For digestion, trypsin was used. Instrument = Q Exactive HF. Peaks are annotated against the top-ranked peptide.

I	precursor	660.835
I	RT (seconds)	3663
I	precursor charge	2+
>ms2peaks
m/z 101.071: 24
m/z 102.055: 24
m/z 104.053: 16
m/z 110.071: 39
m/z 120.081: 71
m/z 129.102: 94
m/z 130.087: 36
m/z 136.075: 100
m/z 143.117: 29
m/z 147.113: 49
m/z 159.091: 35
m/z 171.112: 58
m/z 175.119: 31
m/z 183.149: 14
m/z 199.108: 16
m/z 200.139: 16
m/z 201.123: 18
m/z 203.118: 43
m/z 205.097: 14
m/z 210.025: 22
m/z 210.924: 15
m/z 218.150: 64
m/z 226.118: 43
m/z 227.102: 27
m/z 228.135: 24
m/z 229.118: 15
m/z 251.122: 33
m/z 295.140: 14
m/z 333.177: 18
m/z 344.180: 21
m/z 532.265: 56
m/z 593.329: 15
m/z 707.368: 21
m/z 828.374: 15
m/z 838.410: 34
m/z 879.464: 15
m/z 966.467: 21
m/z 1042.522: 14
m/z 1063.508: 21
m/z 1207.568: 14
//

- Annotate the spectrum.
  101.071: immonium Q
104.053: immonium M
120.081: immonium F
129.102: y1-18
130.087: y1-17
143.117: a2
147.113: y1
171.112: b2
200.139: y2-18
201.123: y2-17
218.150: y2
226.118: PQ internal
229.118: LD internal
333.177: y3
532.265: y9(2+)
593.329: y5
707.368: y6
838.410: y7
966.467: y8
1207.568: y11

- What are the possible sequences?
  {"IGSPQMNFLDAK": 0.99}

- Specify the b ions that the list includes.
  b2.